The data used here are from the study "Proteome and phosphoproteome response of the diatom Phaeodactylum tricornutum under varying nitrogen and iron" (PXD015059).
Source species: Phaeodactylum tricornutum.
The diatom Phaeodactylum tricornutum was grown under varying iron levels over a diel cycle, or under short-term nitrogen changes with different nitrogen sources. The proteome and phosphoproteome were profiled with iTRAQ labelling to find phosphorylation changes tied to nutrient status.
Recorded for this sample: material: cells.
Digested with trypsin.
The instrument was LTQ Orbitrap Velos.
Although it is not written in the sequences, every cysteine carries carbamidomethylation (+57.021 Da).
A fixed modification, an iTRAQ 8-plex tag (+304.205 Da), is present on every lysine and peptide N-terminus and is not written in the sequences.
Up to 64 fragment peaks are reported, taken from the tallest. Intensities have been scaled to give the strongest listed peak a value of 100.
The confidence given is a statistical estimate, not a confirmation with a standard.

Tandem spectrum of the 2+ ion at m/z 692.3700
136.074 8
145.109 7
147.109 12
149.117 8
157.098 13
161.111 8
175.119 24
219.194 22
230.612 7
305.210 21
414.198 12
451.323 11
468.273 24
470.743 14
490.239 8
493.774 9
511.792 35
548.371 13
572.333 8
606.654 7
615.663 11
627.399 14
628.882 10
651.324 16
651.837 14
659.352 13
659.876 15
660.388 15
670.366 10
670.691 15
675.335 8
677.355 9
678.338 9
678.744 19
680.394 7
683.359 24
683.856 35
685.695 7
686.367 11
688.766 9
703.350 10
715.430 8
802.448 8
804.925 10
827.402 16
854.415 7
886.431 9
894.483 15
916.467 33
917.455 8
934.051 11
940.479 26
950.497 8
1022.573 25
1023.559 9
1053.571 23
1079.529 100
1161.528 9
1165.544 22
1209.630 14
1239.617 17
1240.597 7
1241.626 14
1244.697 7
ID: YNVNVWER
Certainty: medium, 80%
Alternatives: another sequence or form, very low, 20%
Precursor neutral mass: 1382.725 Da
Identified fragments:
175.119: y1 +R
490.239: y3 +WE
703.350: y5 +NV
916.467: y7 +NV
468.273: b1 +Y
894.483: b5
1209.630: b7 +WE
683.359: parent-H2O 2+
683.856: parent-NH3 2+
136.074: imm. Y
305.210: tag ion